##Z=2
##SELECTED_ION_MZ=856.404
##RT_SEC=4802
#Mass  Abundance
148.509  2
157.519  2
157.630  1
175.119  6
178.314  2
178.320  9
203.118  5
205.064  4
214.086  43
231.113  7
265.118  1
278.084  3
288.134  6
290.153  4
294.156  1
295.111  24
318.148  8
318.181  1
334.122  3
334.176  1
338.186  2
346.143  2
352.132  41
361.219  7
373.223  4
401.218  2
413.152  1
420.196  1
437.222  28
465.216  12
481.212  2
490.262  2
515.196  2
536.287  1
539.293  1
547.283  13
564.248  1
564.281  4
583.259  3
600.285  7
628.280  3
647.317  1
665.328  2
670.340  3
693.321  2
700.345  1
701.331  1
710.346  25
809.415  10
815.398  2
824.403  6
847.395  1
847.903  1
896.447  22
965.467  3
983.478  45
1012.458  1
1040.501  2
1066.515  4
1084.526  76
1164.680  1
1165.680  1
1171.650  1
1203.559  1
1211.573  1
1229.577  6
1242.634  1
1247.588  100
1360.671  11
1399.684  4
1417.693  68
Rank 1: FM(+15.99)GLYTSSVYGESVR
Confidence in the match: near certain
Alternatives: none close
Modifications: oxidation on M2
Formula: C76H114N18O25S
Cleavages seen: 12 of 14
Measured neutral mass: 1710.793 Da
Order taken from the database: F1-M2, S13-V14
Fragment matches:
175.119: y1
205.064: int(M(+15.99)G)
231.113: b2-CH4SO
265.118: int(YT)
288.134: b3-CH4SO
295.111: b2
318.148: int(M(+15.99)GL)
334.122: b3-H2O
334.176: int(GLY)
352.132: b3
361.219: y3
401.218: b4-CH4SO
437.222: a4
465.216: b4
481.212: int(M(+15.99)GLY)
490.262: y4
547.283: y5
564.281: b5-CH4SO
600.285: a5
628.280: b5
665.328: b6-CH4SO
693.321: y6-NH3
700.345: y13-H2O++
710.346: y6
809.415: y7
824.403: precursor-CH4SO++
847.395: precursor-H2O++
847.903: precursor-H2O++ iso1
896.447: y8
965.467: y9-H2O
983.478: y9
1066.515: y10-H2O
1084.526: y10
1229.577: y11-H2O
1247.588: y11
1360.671: y12
1399.684: y13-H2O
1417.693: y13

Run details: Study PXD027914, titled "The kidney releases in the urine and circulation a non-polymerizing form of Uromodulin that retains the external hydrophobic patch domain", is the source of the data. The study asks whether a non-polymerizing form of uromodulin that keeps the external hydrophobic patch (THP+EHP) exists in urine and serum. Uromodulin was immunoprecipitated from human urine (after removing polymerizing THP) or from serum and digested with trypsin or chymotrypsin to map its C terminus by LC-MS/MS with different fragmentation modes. Sample conditions: organism: Homo sapiens; method: Orbitrap Fusion Lumos, trypsin digest, EThcD. Cleaved with trypsin. Ions fragmented via HCD.